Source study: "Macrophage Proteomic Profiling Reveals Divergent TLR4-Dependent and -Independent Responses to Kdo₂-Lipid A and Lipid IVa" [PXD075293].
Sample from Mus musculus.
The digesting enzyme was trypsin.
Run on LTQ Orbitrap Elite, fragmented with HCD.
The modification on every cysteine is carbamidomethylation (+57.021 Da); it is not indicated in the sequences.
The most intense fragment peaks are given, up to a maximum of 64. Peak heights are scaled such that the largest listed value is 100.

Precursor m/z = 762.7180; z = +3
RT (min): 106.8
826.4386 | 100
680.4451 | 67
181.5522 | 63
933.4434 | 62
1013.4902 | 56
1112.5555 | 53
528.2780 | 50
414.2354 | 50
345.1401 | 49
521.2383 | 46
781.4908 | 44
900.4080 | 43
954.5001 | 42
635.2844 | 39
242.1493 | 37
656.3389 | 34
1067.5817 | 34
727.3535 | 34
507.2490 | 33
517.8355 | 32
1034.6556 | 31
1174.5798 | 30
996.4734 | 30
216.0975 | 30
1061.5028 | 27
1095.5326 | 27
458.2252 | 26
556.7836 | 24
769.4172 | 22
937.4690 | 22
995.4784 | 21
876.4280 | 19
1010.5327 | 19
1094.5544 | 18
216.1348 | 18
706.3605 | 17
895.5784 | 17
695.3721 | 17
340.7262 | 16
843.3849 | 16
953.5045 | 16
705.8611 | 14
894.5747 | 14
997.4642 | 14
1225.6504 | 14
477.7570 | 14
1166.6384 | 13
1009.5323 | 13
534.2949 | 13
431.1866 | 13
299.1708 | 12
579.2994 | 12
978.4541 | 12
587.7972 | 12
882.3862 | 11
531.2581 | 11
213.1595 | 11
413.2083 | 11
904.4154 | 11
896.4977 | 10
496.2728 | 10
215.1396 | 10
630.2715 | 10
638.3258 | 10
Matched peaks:
m/z 521.24: y4
m/z 635.28: y5
m/z 876.43: y7
m/z 933.44: y8
m/z 1061.50: y9
m/z 531.26: y9^2
m/z 1174.58: y10
m/z 587.80: y10^2
m/z 216.10: b2
m/z 345.14: b3
m/z 458.23: b4
m/z 630.27: b6
m/z 843.38: b9
m/z 900.41: b10
m/z 1013.49: b11
m/z 1112.56: b12
m/z 1225.65: b13
m/z 882.39: b10-H2O
m/z 995.48: b11-H2O
m/z 996.47: b11-NH3
m/z 1094.55: b12-H2O
m/z 1095.53: b12-NH3
m/z 299.17: internal LQG
Possible identities:
#1 TNELGDGGVGLVLQGLQNP(ox)TCK, moderate
Measured neutral mass: 2285.132 Da